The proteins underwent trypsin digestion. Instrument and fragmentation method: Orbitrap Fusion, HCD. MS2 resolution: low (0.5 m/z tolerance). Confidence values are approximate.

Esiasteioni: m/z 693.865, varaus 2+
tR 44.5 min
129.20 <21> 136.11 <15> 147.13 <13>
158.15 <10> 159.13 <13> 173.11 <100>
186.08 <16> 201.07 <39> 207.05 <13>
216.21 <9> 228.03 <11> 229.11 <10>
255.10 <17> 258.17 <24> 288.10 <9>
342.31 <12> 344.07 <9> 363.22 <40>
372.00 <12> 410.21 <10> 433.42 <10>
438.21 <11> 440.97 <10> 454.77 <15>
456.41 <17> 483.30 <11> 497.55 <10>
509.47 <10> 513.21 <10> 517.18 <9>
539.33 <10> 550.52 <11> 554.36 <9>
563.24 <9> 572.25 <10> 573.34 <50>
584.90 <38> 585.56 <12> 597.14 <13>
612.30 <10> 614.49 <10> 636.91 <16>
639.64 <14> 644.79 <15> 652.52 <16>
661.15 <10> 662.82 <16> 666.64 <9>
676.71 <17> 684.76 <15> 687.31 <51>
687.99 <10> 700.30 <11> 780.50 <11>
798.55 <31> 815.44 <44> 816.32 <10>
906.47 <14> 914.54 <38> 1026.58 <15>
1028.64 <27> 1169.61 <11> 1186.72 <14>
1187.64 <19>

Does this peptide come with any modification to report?
No, none to report.

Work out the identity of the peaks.
129.20 y1-H2O, 147.13 y1, 173.11 a2, 201.07 b2, 258.17 b3, 363.22 y3, 554.36 b6-H2O, 572.25 b6, 573.34 y5, 584.90 y11-H2O^2+, 684.76 p-H2O^2+, 687.31 y6, 700.30 b7, 815.44 y7, 816.32 y7 iso1, 914.54 y8, 1028.64 y9, 1169.61 y11-NH3, 1186.72 y11

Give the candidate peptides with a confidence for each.
- SIGTNVQNPLSEK, probability 0.99

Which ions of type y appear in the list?
y1, y3, y5, y6, y7, y8, y9 and y11.

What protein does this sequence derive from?
PqqA peptide cyclase (pqqE, A9W3R0), residues 369 to 381.

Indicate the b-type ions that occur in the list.
b2, b3, b6 and b7.

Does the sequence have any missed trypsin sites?
It has none.